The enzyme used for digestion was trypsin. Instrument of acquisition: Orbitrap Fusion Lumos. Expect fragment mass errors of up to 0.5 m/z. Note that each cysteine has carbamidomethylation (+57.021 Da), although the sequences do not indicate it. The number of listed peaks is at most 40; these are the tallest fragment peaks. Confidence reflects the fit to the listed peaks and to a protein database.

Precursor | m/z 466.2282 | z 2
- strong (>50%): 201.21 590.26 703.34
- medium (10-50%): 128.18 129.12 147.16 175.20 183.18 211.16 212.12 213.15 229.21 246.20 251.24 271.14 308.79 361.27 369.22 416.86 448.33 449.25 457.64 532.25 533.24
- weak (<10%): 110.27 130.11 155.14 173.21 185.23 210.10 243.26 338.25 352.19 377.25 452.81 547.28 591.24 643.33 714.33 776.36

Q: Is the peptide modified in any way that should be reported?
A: No, nothing to report.

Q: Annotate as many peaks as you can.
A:
- y1, 175.20
- a2, 201.21
- b2-18, 211.16
- b2 or y2-17, 229.21
- y2, 246.20
- y7(2+), 352.19
- y3, 361.27
- y5, 533.24
- y6, 590.26
- y6+i, 591.24
- y7, 703.34

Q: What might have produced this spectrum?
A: EVIGGDDAR, probability 99%

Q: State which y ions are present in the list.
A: y1, y2, y3, y5, y6 and y7.